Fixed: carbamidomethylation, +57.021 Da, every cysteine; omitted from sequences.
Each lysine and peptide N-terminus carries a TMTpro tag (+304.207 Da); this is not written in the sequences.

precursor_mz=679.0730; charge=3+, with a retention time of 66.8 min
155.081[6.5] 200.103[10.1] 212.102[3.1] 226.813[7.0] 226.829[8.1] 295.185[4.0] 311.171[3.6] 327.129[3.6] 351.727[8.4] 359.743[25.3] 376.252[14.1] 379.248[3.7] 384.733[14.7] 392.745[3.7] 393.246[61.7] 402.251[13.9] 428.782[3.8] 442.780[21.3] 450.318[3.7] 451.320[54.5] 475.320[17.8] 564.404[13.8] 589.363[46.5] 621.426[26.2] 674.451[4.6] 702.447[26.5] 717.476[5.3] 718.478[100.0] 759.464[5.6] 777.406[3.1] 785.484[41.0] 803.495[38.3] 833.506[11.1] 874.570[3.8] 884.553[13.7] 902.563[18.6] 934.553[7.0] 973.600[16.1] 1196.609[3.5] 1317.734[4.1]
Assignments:
ion	m/z
int. PG	155.081
int. AQ	200.103
y4^2	359.743
b1	376.252
y1	451.320
b2	475.320
y2	564.404
b3	589.363
y3	621.426
a4	674.451
b4	702.447
y4	718.478
b5-H2O	785.484
b5	803.495
y5	833.506
a6	874.570
b6-H2O	884.553
b6	902.563
y6	934.553
b7	973.600
b10	1317.734
Assignment: AVNLTVAQTDPGIK [firm]
Molecular formula: C78[13C]14H157N19[15N]4O27 | Intensity explained: 73% | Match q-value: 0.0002 | From protein: Elongation factor P (efp, Q6MKB4) | Residues: 128-141

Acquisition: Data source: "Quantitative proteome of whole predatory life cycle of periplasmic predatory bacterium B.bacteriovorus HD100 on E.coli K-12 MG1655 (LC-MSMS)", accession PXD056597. Species sampled: Bdellovibrio bacteriovorus HD100. Sample conditions: strain: HD100 and K-12 MG1655; material: cell pellet; genotype: wild type; medium: Ca/HEPES buffer. The protein sample was treated with trypsin for digestion. Acquired on Orbitrap Fusion Lumos.